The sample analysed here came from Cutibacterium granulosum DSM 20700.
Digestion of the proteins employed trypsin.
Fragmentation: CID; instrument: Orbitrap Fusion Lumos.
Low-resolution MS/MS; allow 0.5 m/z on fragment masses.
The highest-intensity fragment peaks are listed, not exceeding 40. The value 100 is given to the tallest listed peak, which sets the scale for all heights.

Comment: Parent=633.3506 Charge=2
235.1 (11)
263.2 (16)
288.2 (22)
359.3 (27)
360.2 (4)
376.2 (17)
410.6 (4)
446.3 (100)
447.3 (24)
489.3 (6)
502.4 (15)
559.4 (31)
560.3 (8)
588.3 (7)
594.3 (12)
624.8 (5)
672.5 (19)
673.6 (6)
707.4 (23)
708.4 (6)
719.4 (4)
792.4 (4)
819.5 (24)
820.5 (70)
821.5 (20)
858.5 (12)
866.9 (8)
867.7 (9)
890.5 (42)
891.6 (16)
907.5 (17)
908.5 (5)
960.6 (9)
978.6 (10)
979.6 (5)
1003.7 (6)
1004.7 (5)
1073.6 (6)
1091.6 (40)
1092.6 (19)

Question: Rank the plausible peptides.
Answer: DFLAM[+15.9949]ILSAIR (99%)

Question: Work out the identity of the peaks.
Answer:
- 235.1: a2
- 263.2: b2
- 288.2: y2
- 359.3: y3
- 360.2: y3 isotope
- 376.2: b3
- 410.6: y7(2+)
- 446.3: y4
- 447.3: b4
- 502.4: y9(2+)
- 559.4: y5
- 560.3: y5 isotope
- 594.3: b5
- 672.5: y6
- 673.6: y6 isotope
- 707.4: b6
- 708.4: b6 isotope
- 792.4: a7
- 819.5: y7
- 820.5: b7
- 821.5: b7 isotope
- 890.5: y8
- 891.6: y8 isotope
- 907.5: b8
- 908.5: b8 isotope
- 960.6: b9-18
- 978.6: b9
- 979.6: b9 isotope
- 1003.7: y9
- 1073.6: b10-18
- 1091.6: b10
- 1092.6: b10 isotope

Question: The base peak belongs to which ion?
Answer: Peak at m/z 446.3, assigned y4: the last 4 residues (SAIR), charge 1+.

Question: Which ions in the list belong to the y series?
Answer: y2, y3, y4, y5, y6, y7, y8 and y9.